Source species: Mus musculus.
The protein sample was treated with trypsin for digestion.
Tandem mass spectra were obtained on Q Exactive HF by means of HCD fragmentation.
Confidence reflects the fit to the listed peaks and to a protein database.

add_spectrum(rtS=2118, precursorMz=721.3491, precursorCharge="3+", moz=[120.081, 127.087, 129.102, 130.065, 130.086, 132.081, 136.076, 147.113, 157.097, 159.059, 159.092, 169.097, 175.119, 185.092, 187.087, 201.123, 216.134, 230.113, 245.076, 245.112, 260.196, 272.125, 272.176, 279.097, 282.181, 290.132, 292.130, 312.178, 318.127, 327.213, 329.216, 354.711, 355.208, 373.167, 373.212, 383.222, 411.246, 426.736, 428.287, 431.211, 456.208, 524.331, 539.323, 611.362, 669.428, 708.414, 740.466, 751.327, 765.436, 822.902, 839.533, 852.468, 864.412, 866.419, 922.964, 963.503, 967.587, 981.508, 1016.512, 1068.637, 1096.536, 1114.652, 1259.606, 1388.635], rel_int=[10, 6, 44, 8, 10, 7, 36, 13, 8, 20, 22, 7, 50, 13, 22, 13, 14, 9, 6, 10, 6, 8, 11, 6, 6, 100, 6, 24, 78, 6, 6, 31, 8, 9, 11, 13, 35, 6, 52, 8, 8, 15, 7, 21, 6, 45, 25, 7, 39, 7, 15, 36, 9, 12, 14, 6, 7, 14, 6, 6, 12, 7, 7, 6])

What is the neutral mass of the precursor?
It is 2161.025 Da, since (m/z − 1.00728) × 3 gives that value.

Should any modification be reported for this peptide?
No reportable modification.

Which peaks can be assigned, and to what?
136.076 is immonium Y; 157.097 is internal PS-28; 159.092 is immonium W; 175.119 is y1; 185.092 is internal PS; 201.123 is internal IS; 216.134 is internal SK; 245.076 is internal DE; 279.097 is internal YD; 290.132 is a2; 312.178 is y2; 318.127 is b2; 329.216 is internal ISK; 354.711 is y6^2+; 383.222 is y7^2+; 411.246 is y3; 426.736 is y8^2+; 431.211 is b3; 524.331 is y4; 611.362 is y5; 708.414 is y6; 765.436 is y7; 822.902 is y14^2+; 852.468 is y8; 866.419 is y15^2+; 922.964 is y16^2+; 963.503 is y9-18; 981.508 is y9; 1096.536 is y10; 1259.606 is y11; 1388.635 is y12

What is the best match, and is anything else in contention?
MWISKQEYDESGPSIVHR 99%

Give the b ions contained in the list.
b2 and b3.

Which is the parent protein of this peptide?
Actin, cytoplasmic 2 (Actg1, P63260), residues 355 to 372 (other genes whose proteins hold it: 1).